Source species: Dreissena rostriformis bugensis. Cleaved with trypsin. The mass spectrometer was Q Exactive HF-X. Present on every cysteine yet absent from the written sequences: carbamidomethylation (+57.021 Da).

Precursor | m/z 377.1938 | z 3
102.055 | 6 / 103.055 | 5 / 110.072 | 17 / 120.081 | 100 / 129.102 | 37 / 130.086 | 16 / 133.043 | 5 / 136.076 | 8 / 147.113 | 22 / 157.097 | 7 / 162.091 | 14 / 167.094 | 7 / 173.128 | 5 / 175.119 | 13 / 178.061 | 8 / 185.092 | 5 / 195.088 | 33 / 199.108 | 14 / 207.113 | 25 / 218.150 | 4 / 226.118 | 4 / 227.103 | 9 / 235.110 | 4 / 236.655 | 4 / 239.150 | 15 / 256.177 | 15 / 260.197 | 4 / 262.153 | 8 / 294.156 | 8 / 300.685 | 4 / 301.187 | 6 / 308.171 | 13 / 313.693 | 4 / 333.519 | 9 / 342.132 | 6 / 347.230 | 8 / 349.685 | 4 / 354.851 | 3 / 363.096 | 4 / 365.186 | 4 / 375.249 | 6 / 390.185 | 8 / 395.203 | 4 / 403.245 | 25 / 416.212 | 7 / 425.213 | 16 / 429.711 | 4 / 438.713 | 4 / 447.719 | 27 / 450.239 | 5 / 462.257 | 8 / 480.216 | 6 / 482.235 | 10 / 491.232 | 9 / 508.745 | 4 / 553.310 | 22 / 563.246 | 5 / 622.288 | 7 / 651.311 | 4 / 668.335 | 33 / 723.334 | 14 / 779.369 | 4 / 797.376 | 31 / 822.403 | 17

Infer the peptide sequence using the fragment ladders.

The precursor is at m/z 377.1938, its charge is 3+, and its neutral mass is 1128.560 Da.

The y series goes from the C-terminus, and its starting value is water plus a proton (19.018):
y1 147.113: +128.095 = K
y2 260.197: +113.084 = L/I
y3 347.230: +87.033 = S
y4 462.257: +115.027 = D
y5 622.288: +160.031 = C(+57.02)
y6 723.334: +101.046 = T
y7 822.403: +99.069 = V
What is left from the last y ion to MH+: 307.16 = unidentified residues

These steps get as far as [307.16]VTCDSLK, leaving the gaps open. Read L as L or I.

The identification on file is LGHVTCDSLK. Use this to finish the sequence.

The gap of 307.16 is LGH, calculated 307.164.
The whole peptide comes to 1128.560 Da, against 1128.560 measured.

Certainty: 0.99
Ion assignments: 129.102 -> y1-H2O, 147.113 -> y1, 110.072 -> Imm-H, 822.403 -> y7, 130.086 -> y1-NH3, 723.334 -> y6, 308.171 -> b3, 347.230 -> y3, 462.257 -> y4, 622.288 -> y5, 133.043 -> Imm-C(cam), 260.197 -> y2, 508.745 -> y9(2+)